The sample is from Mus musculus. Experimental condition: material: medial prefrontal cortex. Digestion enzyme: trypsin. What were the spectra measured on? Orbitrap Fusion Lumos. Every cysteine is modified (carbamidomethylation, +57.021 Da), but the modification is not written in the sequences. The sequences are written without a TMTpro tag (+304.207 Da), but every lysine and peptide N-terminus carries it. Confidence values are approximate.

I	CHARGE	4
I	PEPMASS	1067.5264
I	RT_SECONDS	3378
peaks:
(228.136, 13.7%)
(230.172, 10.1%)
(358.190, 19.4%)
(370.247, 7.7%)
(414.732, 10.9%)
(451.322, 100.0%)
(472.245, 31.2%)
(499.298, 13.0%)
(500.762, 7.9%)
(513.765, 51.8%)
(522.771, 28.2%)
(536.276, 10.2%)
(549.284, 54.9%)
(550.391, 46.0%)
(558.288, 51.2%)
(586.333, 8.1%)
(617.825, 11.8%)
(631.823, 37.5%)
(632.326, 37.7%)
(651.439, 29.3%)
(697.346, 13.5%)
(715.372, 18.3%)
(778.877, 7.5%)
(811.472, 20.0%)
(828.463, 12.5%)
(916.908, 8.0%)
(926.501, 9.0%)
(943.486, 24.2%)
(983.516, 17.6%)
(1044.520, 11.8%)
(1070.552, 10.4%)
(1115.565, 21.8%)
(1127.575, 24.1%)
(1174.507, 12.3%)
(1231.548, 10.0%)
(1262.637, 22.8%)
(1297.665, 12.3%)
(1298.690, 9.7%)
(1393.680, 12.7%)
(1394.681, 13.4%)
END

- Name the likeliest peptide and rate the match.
  GHSELDTAFMYCDGQSENILGGLGLGLGSGDCTVK
Probability correct: 0.99

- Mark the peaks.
  228.136 (NI internal); 358.190 (b4²⁺); 414.732 (b5²⁺); 451.322 (y1); 472.245 (b6²⁺); 499.298 (b2); 513.765 (b7-H2O²⁺); 522.771 (b7²⁺); 549.284 (b8-H2O²⁺); 550.391 (y2); 558.288 (b8²⁺); 586.333 (b3); 631.823 (b9²⁺); 632.326 (b9²⁺ iso1); 651.439 (y3); 697.346 (b10²⁺); 715.372 (b4); 778.877 (b11²⁺); 811.472 (y4); 828.463 (b5); 926.501 (y5); 943.486 (b6); 983.516 (y6); 1070.552 (y7); 1115.565 (b8); 1127.575 (y8); 1262.637 (b9); 1393.680 (b10); 1394.681 (b10 iso1)

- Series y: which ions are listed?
  y1, y2, y3, y4, y5, y6, y7 and y8.

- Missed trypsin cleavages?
  No missed sites.